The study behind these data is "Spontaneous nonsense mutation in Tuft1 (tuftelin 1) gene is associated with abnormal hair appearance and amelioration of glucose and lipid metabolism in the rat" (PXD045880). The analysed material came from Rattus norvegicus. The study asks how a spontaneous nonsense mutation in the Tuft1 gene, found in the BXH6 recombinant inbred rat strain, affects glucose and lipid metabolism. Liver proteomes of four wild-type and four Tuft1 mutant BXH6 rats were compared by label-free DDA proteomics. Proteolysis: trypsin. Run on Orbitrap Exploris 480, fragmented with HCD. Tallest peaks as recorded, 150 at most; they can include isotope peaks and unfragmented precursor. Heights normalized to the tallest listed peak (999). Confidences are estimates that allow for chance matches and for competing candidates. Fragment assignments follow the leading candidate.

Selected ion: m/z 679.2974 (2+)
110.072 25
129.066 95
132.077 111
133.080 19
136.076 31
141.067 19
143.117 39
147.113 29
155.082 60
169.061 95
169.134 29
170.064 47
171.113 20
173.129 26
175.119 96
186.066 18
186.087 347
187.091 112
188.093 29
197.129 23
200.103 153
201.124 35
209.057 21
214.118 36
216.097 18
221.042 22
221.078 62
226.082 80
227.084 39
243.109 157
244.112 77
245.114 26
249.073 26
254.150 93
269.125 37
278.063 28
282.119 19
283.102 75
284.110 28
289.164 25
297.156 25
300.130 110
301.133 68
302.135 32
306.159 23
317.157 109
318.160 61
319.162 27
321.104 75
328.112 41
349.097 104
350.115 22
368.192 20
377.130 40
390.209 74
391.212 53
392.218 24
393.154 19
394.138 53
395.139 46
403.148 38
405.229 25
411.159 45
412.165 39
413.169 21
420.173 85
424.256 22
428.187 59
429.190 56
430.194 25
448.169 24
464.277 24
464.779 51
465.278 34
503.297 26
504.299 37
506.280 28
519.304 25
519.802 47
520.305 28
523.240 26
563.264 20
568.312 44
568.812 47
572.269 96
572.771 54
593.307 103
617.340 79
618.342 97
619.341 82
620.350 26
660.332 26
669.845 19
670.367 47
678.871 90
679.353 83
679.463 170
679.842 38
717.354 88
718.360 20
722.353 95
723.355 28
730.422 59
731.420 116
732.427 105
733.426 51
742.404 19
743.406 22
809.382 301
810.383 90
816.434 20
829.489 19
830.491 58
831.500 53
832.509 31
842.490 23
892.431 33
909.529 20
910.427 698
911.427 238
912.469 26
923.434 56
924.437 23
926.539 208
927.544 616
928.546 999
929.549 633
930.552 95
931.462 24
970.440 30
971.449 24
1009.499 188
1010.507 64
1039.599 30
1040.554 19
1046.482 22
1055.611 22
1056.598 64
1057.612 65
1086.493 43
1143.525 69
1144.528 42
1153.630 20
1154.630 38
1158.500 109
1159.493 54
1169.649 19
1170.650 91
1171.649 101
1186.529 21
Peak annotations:
y1	175.12
y2	306.16
y3	405.23
y4	506.28
y5	593.31
y6	722.35
y7	809.38
y8	910.43
y9	1009.50
y10	1158.50
b2	129.07
b3	200.10
b4	349.10
b5	448.17
a4	321.10
a5	420.17
int GAC[Methylthio]	278.06
int GAC[Methylthio]V	377.13
y6+i	723.36
y7+i	810.38
y8+i	911.43
y9+i	1010.51
y10+i	1159.49
Candidate peptides: {"AGAC[Methylthio]VTSESTVMR": "99%"}
Modifications: methylthio (MMTS) blocking on C4
Monoisotopic mass: 1356.5836 Da
Error: -2.5 ppm
Share of listed intensity explained: 24%
Bonds covered: 11 of 12
Neutral mass: 1356.580 Da
Order not fixed by the main ion series: A1-G2